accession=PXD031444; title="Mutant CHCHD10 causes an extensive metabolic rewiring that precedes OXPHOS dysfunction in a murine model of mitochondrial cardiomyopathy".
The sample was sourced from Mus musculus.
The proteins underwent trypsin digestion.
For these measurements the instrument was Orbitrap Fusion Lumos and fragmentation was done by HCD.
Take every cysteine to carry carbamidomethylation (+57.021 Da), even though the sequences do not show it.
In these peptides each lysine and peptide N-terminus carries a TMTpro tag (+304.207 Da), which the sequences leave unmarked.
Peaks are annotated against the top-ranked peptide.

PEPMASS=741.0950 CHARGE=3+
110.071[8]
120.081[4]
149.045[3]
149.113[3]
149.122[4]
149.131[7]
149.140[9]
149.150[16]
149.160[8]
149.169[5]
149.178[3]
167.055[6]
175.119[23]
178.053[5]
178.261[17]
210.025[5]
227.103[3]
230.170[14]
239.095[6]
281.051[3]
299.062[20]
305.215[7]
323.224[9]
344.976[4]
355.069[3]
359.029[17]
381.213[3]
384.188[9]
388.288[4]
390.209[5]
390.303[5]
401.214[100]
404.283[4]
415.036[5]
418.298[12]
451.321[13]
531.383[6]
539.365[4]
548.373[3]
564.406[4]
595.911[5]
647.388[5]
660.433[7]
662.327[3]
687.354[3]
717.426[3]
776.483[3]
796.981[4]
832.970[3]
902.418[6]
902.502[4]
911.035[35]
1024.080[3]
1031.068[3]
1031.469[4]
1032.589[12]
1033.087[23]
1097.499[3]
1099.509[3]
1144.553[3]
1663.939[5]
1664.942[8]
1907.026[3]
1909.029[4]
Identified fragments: {"175.119": "y1 +R", "401.214": "y3 +PE", "902.418": "y8", "1031.469": "y9 +E", "1144.553": "y10 +I", "902.502": "y13^2+ +LNK", "418.298": "b1 +I", "531.383": "b2 +L", "539.365": "b4^2+ +NK", "595.911": "b5^2+ +I", "660.433": "b6^2+ +E", "796.981": "b9^2+ +SGE", "911.035": "b11^2+ +LD", "1024.080": "b13^2+ +PE", "384.188": "y3-NH3", "390.303": "a1", "227.103": "int PE", "305.215": "cleaved tag"}
Matches:
1) ILNKIESGELDPER (confidence 0.99)
Mods: only the fixed ones
Elemental formula: C85[13C]14H167N21[15N]4O31
Calculated monoisotopic mass: 2220.2611 Da
Explained intensity: 45%
Bonds covered: 8 of 13
Organism: Mus musculus
Order not fixed by the main ion series: N3-K4, S7-E9, L10-D11, P12-E13